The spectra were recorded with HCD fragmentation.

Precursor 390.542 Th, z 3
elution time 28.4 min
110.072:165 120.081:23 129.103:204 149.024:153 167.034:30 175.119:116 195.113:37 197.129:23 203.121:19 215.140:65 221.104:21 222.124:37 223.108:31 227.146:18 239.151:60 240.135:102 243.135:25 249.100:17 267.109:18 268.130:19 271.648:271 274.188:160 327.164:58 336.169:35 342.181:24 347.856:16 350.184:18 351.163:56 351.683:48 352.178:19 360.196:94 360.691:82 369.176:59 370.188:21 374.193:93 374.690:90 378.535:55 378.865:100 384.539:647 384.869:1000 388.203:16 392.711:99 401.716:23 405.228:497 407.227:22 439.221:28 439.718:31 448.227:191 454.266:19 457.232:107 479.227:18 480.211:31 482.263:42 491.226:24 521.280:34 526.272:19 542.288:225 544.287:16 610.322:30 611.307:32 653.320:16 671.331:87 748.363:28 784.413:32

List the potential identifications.
QKELEHMVR (0.99)

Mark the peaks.
175.12 -> y1, 274.19 -> y2, 405.23 -> y3, 542.29 -> y4, 271.65 -> y4^2+, 671.33 -> y5, 336.17 -> y5^2+, 784.41 -> y6, 392.71 -> y6^2+, 457.23 -> y7^2+, 521.28 -> y8^2+, 347.86 -> y8^3+, 388.20 -> y3-NH3, 653.32 -> y5-H2O, 327.16 -> y5-H2O^2+, 448.23 -> y7-H2O^2+, 239.15 -> b2-H2O, 240.14 -> b2-NH3, 369.18 -> b3-NH3, 482.26 -> b4-NH3, 610.32 -> b5-H2O, 611.31 -> b5-NH3, 748.36 -> b6-NH3, 374.19 -> b6-H2O^2+, 439.72 -> b7-H2O^2+, 384.54 -> precursor-H2O^3+, 384.87 -> precursor-NH3^3+, 215.14 -> internal EL-CO, 243.14 -> internal EL, 249.10 -> internal EH-H2O, 267.11 -> internal EH, 110.07 -> Imm-H